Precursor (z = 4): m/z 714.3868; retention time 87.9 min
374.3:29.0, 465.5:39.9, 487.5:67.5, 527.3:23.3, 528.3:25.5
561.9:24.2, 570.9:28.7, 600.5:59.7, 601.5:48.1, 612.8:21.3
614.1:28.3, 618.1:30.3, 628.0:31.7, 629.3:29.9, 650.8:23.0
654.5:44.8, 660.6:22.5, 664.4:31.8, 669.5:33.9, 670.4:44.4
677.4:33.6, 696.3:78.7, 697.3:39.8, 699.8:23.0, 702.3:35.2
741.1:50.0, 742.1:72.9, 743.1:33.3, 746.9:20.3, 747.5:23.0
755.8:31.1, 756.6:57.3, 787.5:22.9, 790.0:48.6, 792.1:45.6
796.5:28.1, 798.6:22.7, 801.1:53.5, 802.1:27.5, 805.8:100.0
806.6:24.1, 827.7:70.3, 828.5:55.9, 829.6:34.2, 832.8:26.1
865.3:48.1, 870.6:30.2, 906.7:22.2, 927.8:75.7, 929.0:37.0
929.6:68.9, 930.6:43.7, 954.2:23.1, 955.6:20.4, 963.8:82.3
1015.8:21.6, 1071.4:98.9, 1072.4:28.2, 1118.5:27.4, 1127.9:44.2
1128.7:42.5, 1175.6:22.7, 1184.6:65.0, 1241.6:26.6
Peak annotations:
374.3 → y3 +NLK
487.5 → y4 +L
600.5 → y5 +I
929.6 → y8 +TDI
801.1 → y15(2+)
628.0 → b11(2+)
756.6 → b14(2+) +TGV
805.8 → b15(2+) +V
870.6 → b16(2+) +E
963.8 → b18(2+) +DA
1071.4 → b20(2+) +TD
1184.6 → b22(2+) +II
1241.6 → b23(2+) +L
747.5 → b14-H2O(2+)
930.6 → y8 M+1
Peptide call: IEGVLHEFQ[Deamidated]SITGVVEDATDIILNLK
Chance of being right: 45%
Other possibilities: IEGVLHEFQSITGVVEDATDIILNLK picked at isotope +1 (25%)
A deamidated peptide is hard to tell from a heavier isotope of the unmodified one.
Measured neutral mass: 2853.518 Da

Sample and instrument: The sample originates from Granulicella sp. Sample conditions: strain: 5B5; genome: CP046444; material: cells (cytosolic protein extract); time: day 4 of growth; medium: PSYL5 medium. The protein sample was treated with trypsin for digestion. The mass spectrometer used was LTQ Orbitrap Velos, with CID as the fragmentation method. Fragment m/z values are accurate only to about 0.5.